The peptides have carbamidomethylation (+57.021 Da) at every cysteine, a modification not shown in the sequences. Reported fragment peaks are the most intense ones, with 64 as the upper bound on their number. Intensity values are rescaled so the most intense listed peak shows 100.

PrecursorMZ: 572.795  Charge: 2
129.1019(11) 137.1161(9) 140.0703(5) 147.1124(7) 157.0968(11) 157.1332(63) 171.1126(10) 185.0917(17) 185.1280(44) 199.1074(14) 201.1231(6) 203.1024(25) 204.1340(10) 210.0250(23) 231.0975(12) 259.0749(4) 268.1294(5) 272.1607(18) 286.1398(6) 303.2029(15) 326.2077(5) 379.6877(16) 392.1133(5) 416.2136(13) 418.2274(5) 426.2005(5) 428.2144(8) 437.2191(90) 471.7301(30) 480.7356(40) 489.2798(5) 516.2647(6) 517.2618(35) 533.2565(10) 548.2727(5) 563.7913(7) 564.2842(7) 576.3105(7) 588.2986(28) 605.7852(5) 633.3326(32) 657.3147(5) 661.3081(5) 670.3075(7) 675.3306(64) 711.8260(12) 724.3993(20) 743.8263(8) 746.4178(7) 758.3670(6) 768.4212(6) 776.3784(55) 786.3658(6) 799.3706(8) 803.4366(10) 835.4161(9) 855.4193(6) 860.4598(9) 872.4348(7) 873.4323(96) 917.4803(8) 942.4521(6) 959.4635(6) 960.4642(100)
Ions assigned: SP-CO internal (157.0968), a2 (157.1332), PT-CO internal (171.1126), SP internal (185.0917), b2 (185.1280), PT internal (199.1074), IS internal (201.1231), b3 (272.1607), y6-NH3 2+ (286.1398), y8-H2O 2+ (379.6877), y4 (416.2136), y9-H2O 2+ (428.2144), y9 2+ (437.2191), y10-H2O 2+ (471.7301), y10 2+ (480.7356), y5 (517.2618), precursor-H2O 2+ (563.7913), precursor-NH3 2+ (564.2842), y6 (588.2986), y7-H2O (657.3147), y7 (675.3306), y8-H2O (758.3670), y8 (776.3784), y9-H2O (855.4193), y9 (873.4323), b11-H2O (942.4521), b11 (960.4642)
Top candidate: AISPTSATSSGR[Label:13C(6)15N(4)]
How sure: 0.99
Modified residues: a heavy SILAC label on R12
Elemental formula: C39[13C]6H79N11[15N]4O19
Monoisotopic mass: 1143.5759 Da
Bonds covered: 8 of 11
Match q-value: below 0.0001
Observed mass: 1143.575 Da

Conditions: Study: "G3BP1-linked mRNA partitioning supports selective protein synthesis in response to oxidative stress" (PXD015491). Sample: Homo sapiens. The study asks how the stress granule nucleator G3BP1 partitions mRNAs and proteins under arsenite-induced oxidative stress in prostate cancer PC-3 cells. For proteomics, APEX proximity labelling compared heavy SILAC cells expressing APEX-G3BP1 with light SILAC cells expressing empty APEX vector, with or without arsenite. Biotinylated proteins were pulled down with streptavidin and the light and heavy samples were mixed per run. The sample: strain: PC-3; material: cells; extract: streptavidin pull-down of APEX-biotinylated proteins; silac mix: light empty-vector APEX control and heavy APEX-G3BP1. The peptides result from digestion with trypsin. The instrument in this experiment was Orbitrap Fusion Lumos; ions were fragmented by HCD.